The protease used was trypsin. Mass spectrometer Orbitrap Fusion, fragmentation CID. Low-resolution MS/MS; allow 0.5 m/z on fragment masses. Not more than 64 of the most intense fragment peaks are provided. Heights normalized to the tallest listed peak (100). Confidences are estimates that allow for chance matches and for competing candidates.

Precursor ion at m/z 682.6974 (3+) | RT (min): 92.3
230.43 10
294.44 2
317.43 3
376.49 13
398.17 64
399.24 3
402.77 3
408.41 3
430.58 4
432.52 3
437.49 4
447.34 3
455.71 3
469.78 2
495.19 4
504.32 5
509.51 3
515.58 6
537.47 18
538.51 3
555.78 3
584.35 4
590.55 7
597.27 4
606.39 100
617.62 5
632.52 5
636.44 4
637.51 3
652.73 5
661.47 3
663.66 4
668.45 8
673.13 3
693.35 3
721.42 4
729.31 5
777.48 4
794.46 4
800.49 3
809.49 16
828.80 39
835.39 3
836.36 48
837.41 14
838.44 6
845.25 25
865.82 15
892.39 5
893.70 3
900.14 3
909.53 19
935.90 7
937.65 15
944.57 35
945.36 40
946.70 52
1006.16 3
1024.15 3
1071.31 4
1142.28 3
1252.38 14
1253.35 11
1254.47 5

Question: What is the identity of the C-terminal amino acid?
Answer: K = lysine.

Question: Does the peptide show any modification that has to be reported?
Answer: Yes; a TMT 6/10/11-plex tag on the N-terminus, carbamidomethylation on C3 and a TMT 6/10/11-plex tag on K13.

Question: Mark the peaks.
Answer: y1 +K(tmt) at 376.49, y4 +VYR at 794.46, y4++ at 398.17, y5 +D at 909.53, y9++ at 663.66, y12++ +LC(cam)M at 865.82, b1 +(tmt)-S at 317.43, b2 +L at 430.58, b3 +C(cam) at 590.55, b4 +M at 721.42, b6 +DT at 937.65, b9 +SLD at 1252.38, b5 or b12++ at 836.36, b9 iso1 at 1253.35

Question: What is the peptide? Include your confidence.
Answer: (tmt)-SLC(cam)MDTSLDVYRK(tmt) [very high, 99%]

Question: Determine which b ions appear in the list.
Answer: b1, b2, b3, b4, b6 and b9.